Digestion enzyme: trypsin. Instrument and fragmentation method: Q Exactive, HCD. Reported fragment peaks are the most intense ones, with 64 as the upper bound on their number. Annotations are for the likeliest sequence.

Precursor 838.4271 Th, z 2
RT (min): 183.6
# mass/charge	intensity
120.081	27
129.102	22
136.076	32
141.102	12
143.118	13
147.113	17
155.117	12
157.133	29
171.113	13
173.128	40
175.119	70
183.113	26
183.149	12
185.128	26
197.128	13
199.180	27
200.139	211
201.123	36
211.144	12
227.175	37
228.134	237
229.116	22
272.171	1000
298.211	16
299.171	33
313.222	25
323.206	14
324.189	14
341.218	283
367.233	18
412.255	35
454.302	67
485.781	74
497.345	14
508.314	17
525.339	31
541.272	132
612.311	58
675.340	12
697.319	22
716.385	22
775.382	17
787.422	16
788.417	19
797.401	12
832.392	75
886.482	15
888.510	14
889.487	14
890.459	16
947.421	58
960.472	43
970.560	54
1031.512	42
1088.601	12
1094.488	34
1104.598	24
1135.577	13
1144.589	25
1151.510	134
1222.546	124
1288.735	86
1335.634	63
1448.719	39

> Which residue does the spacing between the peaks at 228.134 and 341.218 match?
The match is leucine or isoleucine (L/I): gap 113.084, residue mass 113.084.

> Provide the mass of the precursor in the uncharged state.
1674.840 Da, found by subtracting 1.00728 from the m/z and multiplying the difference by 2.

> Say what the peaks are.
y1 = 175.119, y2 = 272.171, y5 = 541.272, y6 = 612.311, y8 = 832.392, y9 = 947.421, y10 = 1094.488, y11 = 1151.510, y12 = 1222.546, y13 = 1335.634, y14 = 1448.719, b2 = 228.134, b3 = 341.218, b4 = 454.302, b5 = 525.339, b11 = 1135.577, b3-H2O = 323.206, b3-NH3 = 324.189, b5-NH3 = 508.314, a2 = 200.139, a3 = 313.222, a5 = 497.345, int(LA-CO) = 157.133, int(LA) = 185.128, int(IL-CO) = 199.180, int(IL) = 227.175, int(LLA) = 298.211, Imm-F = 120.081, Imm-Y = 136.076

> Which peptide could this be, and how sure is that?
  NILLAGFDGYAPGDPR	0.99

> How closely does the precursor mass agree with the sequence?
Since the calculated m/z is 838.4256, the error works out to +1.8 ppm.

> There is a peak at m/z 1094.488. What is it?
The peak at m/z 1094.488 is the ion y10, which here means the last 10 residues (FDGYAPGDPR), charge 1+.